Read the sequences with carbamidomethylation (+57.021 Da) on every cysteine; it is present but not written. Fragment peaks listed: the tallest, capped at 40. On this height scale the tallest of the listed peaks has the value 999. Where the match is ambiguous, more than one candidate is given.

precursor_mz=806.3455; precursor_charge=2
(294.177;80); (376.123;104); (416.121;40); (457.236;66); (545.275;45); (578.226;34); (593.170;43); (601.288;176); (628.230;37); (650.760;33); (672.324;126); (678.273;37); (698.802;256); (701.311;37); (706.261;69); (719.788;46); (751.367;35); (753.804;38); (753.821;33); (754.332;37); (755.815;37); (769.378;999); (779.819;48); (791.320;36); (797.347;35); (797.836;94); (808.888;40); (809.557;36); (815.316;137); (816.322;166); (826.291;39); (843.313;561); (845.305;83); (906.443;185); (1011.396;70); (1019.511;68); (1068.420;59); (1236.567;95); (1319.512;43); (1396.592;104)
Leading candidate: SQCGCLHPAGSYFK [99%]
PTMs: only the fixed ones | Calculated mass: 1610.6970 Da | Explained intensity: 82% | Cleavages seen: 10 of 13 | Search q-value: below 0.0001 | Measured neutral mass: 1610.676 Da | Order not fixed by the main ion series: S1-Q2, G4-C5, F13-K14
Ions assigned: y2 +FK = 294.177, y3 +Y = 457.236, y5 +GS = 601.288, y6 +A = 672.324, y7 +P = 769.378, y8 +H = 906.443, y9 +L = 1019.511, y11 +GC = 1236.567, y12 +C = 1396.592, y12^2 = 698.802, b3 +SQC = 376.123, b5 +GC = 593.170, b6 +L = 706.261, b7 +H = 843.313, b9 +PA = 1011.396, b10 +G = 1068.420, b11^2 +S = 578.226, y7-H2O = 751.367, y13-H2O^2 = 753.821, b4-NH3 = 416.121, b7-NH3 = 826.291, b12-H2O^2 = 650.760, a7 = 815.316, precursor-H2O^2 = 797.347, precursor-NH3^2 = 797.836

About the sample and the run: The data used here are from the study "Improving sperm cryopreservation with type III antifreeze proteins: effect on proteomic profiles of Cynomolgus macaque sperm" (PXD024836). Recorded for this sample: organism: Macaca fascicularis; material: sperm. The proteins underwent trypsin digestion. The mass spectrometer used for acquisition was timsTOF Pro.